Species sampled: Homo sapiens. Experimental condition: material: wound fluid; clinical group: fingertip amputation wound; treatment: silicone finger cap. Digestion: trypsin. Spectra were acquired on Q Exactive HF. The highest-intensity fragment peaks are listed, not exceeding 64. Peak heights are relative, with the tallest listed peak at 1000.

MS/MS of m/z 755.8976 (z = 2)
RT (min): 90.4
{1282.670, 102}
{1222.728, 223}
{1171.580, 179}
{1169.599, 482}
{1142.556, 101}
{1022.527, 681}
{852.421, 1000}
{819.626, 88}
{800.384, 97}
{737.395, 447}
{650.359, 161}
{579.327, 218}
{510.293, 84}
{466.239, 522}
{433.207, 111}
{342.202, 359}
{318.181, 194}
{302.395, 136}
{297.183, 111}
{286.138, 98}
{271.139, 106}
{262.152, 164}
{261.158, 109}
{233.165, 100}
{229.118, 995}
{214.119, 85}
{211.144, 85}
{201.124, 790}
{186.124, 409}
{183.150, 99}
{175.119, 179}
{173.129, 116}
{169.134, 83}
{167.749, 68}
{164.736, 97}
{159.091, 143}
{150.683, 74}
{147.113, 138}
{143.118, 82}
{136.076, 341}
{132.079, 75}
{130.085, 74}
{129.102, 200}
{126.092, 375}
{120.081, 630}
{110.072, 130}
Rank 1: DLLFK(ac)DSAIGFSR, probability 90%
Theoretical neutral mass: 1509.7827 Da
Backbone bonds with an ion: 10 of 12
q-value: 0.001
Protein match: Lactotransferrin (LTF, P02788)
Residues: 316-328
Organism: Homo sapiens
Precursor neutral mass: 1509.781 Da
Residues whose order the peaks leave open: D1-L2, G10-F11
Assignments: 120.081 [imm(F)]; 126.092 [imm(K(ac)-NH3)]; 143.118 [imm(K(ac))]; 175.119 [y1]; 201.124 [a2]; 229.118 [b2]; 233.165 [int LF-CO]; 261.158 [int LF]; 262.152 [y2]; 286.138 [int K(ac)D]; 318.181 [int FK(ac)]; 342.202 [b3]; 433.207 [int FK(ac)D]; 466.239 [y4]; 579.327 [y5]; 650.359 [y6]; 737.395 [y7]; 852.421 [y8]; 1022.527 [y9]; 1169.599 [y10]; 1282.670 [y11]